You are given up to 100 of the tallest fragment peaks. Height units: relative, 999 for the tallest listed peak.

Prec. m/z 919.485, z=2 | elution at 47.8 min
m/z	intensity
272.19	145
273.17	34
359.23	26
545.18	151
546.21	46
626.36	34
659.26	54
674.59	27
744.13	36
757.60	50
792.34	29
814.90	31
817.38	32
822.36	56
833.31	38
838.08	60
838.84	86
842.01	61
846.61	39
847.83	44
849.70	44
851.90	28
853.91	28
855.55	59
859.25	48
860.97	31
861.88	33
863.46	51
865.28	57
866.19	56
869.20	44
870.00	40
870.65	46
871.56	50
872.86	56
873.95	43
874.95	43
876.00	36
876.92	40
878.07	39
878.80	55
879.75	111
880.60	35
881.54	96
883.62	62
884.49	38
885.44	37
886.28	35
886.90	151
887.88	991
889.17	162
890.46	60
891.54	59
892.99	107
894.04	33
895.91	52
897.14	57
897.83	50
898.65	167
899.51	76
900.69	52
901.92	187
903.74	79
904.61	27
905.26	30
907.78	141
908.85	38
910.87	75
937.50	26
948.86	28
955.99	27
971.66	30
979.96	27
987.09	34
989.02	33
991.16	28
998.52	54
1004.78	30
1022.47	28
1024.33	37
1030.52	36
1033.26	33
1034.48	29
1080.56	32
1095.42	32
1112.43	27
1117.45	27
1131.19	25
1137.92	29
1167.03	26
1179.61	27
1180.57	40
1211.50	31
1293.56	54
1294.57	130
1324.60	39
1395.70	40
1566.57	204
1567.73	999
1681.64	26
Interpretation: [+229.1629]-EADNPGGQLVLAGDPR
Estimated probability: 0.90
Modified residues: a TMT 6/10/11-plex tag on the N-terminus
Molecular formula: C75[13C]4H129N22[15N]O27
Calculated mass: 1836.9533 Da
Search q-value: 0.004
Neutral mass: 1836.955 Da
Residues the ladder does not order: A2-D3, P5-Q8, L9-D14, P15-R16
Annotation: y2 272.19, b1 359.23, b3 545.18, b3 iso1 546.21, b4 659.26, y8-H2O 822.36, b8 998.52, y12 1179.61, y13 1293.56, b14 1566.57

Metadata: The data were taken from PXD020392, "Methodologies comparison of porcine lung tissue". Species of origin: Sus scrofa domesticus. The sample: material: lung tissue; tmt mix: control and hydrogen sulfide inhalation lung samples; fraction: fraction 4. The enzyme used for digestion was trypsin. Spectra were recorded on Orbitrap Fusion Lumos using CID fragmentation. MS2 resolution: low (0.5 m/z tolerance).